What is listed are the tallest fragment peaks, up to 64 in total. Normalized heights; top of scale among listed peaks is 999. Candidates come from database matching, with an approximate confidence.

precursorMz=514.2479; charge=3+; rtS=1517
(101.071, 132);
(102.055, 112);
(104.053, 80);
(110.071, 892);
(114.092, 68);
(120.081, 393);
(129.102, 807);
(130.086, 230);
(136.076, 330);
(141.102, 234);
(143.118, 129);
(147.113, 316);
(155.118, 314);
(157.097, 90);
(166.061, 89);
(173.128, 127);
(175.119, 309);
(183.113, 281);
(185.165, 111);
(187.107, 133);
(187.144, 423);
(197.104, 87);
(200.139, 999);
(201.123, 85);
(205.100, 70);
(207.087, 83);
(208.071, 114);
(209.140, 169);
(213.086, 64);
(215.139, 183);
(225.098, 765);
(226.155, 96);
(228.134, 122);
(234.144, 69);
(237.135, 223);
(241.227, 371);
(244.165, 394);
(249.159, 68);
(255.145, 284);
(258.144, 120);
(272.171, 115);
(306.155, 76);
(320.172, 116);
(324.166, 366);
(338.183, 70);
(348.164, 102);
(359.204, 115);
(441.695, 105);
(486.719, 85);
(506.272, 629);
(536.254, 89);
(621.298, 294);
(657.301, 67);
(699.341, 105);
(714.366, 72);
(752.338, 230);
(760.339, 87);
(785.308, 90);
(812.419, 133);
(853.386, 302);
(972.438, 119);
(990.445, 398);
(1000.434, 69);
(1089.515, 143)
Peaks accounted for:
mz,ion
104.053,imm. M
110.071,imm. H
120.081,imm. F
173.128,internal-IS-CO
175.119,y1
183.113,internal-IS-H2O
197.104,internal-SH-CO
200.139,a2
201.123,internal-IS
207.087,internal-SH-H2O
209.140,internal-HV-CO
225.098,internal-SH
228.134,b2
237.135,internal-HV
255.145,y2-NH3
272.171,y2
306.155,internal-SHV-H2O
320.172,internal-ISH-H2O
324.166,internal-SHV
338.183,internal-ISH
359.204,y3
486.719,y8-H2O(2+)
506.272,y4
536.254,y9-H2O(2+)
621.298,y5
657.301,y11(2+)
752.338,y6
853.386,y7
972.438,y8-H2O
990.445,y8
1089.515,y9
Interpretation: NISHVHTMDFSPR
Confidence: very high
Alternatives: n/a
PTMs: none
Elemental formula: C66H101N21O20S
Matched intensity: 58%
Bond coverage: 10 of 12
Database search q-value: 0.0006
Source protein: U3 small nucleolar RNA-associated protein 18 homolog (UTP18, Q9Y5J1)
Position in protein: 520-532
Protein's organism: Homo sapiens
Observed mass: 1539.722 Da
Residues the ladder does not order: N1-I2, S3-H4

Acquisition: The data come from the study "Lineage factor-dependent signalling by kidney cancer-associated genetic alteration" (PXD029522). Source organism: Homo sapiens. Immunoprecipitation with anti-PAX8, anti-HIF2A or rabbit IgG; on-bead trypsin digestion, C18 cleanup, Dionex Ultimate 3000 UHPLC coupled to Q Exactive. Enzymatic digestion was performed using trypsin. The fragmentation method was HCD, and the measurements were made on Q Exactive.